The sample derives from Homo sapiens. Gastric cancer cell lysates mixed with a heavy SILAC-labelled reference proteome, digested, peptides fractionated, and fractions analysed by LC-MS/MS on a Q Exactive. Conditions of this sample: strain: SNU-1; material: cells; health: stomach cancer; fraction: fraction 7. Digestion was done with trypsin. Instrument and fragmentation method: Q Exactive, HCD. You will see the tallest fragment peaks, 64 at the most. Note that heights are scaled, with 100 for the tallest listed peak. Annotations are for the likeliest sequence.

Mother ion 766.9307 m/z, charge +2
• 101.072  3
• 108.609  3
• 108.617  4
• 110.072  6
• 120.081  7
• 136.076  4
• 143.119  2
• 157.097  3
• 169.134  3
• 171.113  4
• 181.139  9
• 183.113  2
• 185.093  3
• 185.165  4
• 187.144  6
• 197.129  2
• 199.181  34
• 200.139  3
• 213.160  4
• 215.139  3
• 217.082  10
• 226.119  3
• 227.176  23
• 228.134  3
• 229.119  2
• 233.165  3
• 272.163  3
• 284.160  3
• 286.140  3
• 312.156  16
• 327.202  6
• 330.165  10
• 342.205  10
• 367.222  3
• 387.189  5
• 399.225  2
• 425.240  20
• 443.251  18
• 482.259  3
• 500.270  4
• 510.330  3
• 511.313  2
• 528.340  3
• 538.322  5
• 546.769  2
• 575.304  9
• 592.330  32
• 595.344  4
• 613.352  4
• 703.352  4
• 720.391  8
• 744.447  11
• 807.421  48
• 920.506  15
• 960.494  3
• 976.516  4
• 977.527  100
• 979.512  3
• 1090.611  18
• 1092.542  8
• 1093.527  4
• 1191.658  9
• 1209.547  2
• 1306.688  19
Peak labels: 181.139 -> y1 +R[Label:13C(6)], 367.222 -> y2 +W, 592.330 -> y4 +PQ, 720.391 -> y5 +Q, 807.421 -> y6 +S, 920.506 -> y7 +I, 977.527 -> y8 +G, 1090.611 -> y9 +I, 1191.658 -> y10 +T, 1306.688 -> y11 +D, 227.176 -> b2 +LL, 342.205 -> b3 +D, 443.251 -> b4 +T, 613.352 -> b6 +IG, 575.304 -> y4-NH3, 960.494 -> y8-NH3, 425.240 -> b4-H2O, 538.322 -> b5-H2O, 595.344 -> b6-H2O, 199.181 -> a2, 143.119 -> IG-CO internal, 171.113 -> IG internal, 187.144 -> TI-CO internal, 197.129 -> TI-H2O internal, 215.139 -> TI internal, 217.082 -> DT internal, 226.119 -> QP internal, 229.119 -> LD internal, 272.163 -> TIG internal, 312.156 -> LDT-H2O internal, 330.165 -> LDT internal, 387.189 -> DTIG internal, 101.072 -> immonium Q
Candidate: LLDTIGISQPQWR[Label:13C(6)], high, 99%
Modifications: a heavy SILAC label on R13
Error: +0.9 ppm
Backbone bonds with an ion: 10 of 12
Protein: Multifunctional protein CAD (CAD, P27708)
Location: 1054-1066
Taxon: Homo sapiens
Measured neutral mass: 1531.847 Da
Order taken from the database: P10-Q11